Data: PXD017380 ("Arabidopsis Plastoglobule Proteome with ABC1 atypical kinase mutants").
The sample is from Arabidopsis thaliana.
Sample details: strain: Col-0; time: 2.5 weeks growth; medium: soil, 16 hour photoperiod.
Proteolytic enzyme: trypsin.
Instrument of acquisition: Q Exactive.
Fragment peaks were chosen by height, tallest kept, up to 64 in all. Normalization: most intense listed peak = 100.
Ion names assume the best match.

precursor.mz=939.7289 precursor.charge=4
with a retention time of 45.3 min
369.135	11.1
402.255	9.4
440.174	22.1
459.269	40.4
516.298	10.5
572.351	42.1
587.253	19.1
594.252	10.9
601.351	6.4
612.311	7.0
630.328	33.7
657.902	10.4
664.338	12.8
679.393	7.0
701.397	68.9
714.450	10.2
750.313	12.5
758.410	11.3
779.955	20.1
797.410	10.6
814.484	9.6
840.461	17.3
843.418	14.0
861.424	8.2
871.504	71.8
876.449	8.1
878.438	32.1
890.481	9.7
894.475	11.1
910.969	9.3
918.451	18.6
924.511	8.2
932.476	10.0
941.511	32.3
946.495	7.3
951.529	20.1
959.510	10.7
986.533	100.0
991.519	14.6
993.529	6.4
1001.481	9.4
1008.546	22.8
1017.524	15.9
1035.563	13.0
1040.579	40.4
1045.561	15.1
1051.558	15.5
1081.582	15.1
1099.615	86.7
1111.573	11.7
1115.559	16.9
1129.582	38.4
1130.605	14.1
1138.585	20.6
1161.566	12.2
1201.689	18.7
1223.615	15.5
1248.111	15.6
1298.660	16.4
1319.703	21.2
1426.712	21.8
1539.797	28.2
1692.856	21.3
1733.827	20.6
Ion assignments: y4 at 459.269, y5 +I at 572.351, y6 +E at 701.397, y7 +L at 814.484, y8 +G at 871.504, y9 +D at 986.533, y10 +L at 1099.615, y12 +GY at 1319.703, y16 at 1692.856, b6 at 630.328, b8 +PL at 840.461, b9 +T at 941.511, b10 +V at 1040.579, b12 +EE at 1298.660, b13 +Q at 1426.712, b14 +I at 1539.797, b20++ at 1111.573, b6-H2O at 612.311
Interpretation: KQSQSAPLTVEEQIM(+15.99)TIYTGTNGYLDGLEIGQVR, 99%
Mods: oxidation on M15
Monoisotopic mass: 3754.8724 Da
Mass error: +3.8 ppm
Source protein: ATP synthase subunit alpha, chloroplastic (atpA, P56757)
Species: Arabidopsis thaliana
Peptide ends: one end was not made by the enzyme
Residues whose order the peaks leave open: K1-A6, P7-L8, M15-Y18, T19-G20, T21-N22, G23-Y24, G31-R34